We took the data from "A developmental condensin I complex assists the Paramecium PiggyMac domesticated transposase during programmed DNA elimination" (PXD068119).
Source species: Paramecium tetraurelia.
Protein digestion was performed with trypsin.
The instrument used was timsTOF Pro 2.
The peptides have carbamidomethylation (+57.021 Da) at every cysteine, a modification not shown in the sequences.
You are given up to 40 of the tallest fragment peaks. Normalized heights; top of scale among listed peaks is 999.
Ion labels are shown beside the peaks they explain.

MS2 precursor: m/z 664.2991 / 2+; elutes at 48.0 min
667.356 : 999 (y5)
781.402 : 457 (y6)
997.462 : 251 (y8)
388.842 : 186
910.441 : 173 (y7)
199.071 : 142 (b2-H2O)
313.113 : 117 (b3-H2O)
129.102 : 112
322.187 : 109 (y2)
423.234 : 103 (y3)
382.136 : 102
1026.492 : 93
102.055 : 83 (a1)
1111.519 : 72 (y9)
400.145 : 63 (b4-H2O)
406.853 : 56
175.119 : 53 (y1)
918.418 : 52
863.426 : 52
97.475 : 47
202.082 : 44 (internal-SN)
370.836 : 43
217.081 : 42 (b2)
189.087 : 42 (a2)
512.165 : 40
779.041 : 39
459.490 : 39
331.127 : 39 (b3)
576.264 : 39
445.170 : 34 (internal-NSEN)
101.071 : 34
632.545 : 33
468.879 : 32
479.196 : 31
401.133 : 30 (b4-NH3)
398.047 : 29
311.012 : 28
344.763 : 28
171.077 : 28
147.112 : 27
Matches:
1. ESNSENPFTFR (very high)
Theoretical neutral mass: 1326.5840 Da
Mass error: -0.3 ppm
Explained intensity: 71%
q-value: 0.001
Observed mass: 1326.584 Da
Stretches of unproven order: E1-S2, P7-F8